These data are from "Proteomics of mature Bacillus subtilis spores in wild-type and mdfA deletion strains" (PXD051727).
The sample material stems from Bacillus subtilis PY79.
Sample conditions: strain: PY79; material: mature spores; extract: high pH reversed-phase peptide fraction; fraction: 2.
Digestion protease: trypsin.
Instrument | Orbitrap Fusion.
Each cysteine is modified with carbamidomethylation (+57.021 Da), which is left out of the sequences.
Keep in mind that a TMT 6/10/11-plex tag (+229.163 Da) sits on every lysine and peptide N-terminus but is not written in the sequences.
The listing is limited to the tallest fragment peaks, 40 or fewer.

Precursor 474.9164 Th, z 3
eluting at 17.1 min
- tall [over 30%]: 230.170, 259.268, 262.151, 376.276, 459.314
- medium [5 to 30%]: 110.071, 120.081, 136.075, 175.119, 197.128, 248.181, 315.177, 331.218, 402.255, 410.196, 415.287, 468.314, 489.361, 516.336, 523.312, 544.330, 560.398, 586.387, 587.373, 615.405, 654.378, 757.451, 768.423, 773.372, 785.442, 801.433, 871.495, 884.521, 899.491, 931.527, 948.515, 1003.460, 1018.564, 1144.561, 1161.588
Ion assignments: 120.081 F immonium, 175.119 y1, 230.170 cleaved tag, 262.151 y2, 468.314 b2-NH3, 586.387 a3, 654.378 b4-NH3, 757.451 a5, 768.423 b5-NH3, 785.442 b5, 871.495 a6, 899.491 b6, 1144.561 b8-NH3, 1161.588 b8
Candidate: RVEGNNFDSR
How sure: 0.90
Alternative assignments: n/a
Modifications: only the fixed ones | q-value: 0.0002 | Residues whose order the peaks leave open: R1-N5, F7-D8